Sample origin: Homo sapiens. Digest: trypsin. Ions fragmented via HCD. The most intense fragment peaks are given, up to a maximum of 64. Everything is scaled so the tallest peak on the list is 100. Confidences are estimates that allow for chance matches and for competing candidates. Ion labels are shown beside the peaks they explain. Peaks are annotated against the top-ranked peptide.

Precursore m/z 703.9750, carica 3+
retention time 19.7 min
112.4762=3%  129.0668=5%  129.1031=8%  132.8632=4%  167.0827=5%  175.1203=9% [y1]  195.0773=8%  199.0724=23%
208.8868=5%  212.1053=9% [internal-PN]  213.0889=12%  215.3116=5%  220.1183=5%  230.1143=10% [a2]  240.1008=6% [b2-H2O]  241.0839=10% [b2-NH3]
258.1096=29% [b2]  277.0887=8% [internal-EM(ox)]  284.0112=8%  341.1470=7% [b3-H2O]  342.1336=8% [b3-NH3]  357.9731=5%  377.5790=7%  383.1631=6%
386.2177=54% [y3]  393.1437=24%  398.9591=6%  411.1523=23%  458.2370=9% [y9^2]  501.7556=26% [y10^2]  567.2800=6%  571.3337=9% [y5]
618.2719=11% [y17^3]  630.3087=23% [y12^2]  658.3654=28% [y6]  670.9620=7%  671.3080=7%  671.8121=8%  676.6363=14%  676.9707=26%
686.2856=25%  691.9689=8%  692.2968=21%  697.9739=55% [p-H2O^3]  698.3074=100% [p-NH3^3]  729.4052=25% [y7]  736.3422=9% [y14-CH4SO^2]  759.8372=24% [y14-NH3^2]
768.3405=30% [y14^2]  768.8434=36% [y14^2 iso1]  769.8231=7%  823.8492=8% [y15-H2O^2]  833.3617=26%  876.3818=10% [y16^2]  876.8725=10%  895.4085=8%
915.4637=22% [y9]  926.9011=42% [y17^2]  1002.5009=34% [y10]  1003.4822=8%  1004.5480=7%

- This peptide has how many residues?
  19 residues.

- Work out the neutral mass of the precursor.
  The m/z less the proton mass (1.00728), all multiplied by 3, is 2108.903 Da.

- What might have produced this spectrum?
  QETSEEM(ox)EQSGEASGKPNR (prob. 0.99)